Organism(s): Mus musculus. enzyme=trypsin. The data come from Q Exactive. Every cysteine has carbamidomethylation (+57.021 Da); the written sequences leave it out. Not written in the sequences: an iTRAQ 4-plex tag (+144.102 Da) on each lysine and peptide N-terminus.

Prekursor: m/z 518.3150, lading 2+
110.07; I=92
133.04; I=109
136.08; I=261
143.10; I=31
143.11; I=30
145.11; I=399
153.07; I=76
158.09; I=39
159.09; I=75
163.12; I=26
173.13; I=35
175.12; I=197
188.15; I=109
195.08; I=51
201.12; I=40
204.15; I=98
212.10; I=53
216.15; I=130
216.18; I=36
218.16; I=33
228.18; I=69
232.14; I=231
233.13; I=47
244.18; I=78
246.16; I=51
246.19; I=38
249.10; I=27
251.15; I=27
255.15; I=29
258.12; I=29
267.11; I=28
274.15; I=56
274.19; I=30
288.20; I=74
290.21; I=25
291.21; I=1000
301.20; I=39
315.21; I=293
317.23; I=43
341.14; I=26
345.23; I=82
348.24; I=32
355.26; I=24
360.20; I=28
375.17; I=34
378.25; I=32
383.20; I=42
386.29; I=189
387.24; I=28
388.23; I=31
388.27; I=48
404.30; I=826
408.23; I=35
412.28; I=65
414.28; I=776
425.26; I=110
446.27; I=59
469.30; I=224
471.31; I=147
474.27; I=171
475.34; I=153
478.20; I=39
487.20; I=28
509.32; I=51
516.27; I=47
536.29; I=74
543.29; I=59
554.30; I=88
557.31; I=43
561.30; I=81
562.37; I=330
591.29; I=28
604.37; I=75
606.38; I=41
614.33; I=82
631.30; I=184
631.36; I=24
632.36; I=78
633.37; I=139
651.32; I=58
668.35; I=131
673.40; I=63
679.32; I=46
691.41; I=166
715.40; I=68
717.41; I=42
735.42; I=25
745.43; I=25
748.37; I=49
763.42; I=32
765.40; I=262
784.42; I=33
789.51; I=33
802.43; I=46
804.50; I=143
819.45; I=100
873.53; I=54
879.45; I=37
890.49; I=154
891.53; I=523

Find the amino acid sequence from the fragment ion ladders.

Precursor m/z 518.3150, charge 2+, neutral mass 1034.615 Da.

y series (read from the C-terminus; start 19.018, water plus a proton):
y1 291.21: +272.19 = K(+144.10)
y2 404.30: +113.09 = L/I
y3 475.34: +71.04 = A
y4 562.37: +87.03 = S
y5 691.41: +129.04 = E
y6 804.50: +113.09 = L/I
Subtract the last y ion from the whole peptide (MH+): 231.12 = S with the terminal +144.10

b-ion ladder, read starting at the N-terminus, from a single proton (1.007):
b1 232.14: +231.13 = S with the terminal +144.10
b2 345.23: +113.09 = L/I
b3 474.27: +129.04 = E
b4 561.30: +87.03 = S
Last b ion to whole peptide (MH+, less water): 456.31 = a gap that this step does not resolve

Spectrum assigned to SLESALK (calc. 1034.622 Da). These steps cannot tell L from I.

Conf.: very strong, 99%
Annotated peaks: y1+ (291.21); y2+ (404.30); y3+ (475.34); y4+ (562.37); y5+ (691.41); y6+ (804.50); b1+ (232.14); b2+ (345.23); b3+ (474.27); b4+ (561.30); y1-NH3+ (274.19); y2-H2O+ (386.29); y5-H2O+ (673.40); b4-H2O+ (543.29); b5-H2O+ (614.33); a1+ (204.15); a2+ (317.23); a3+ (446.27); precursor-H2O++ (509.32); intact tag (145.11)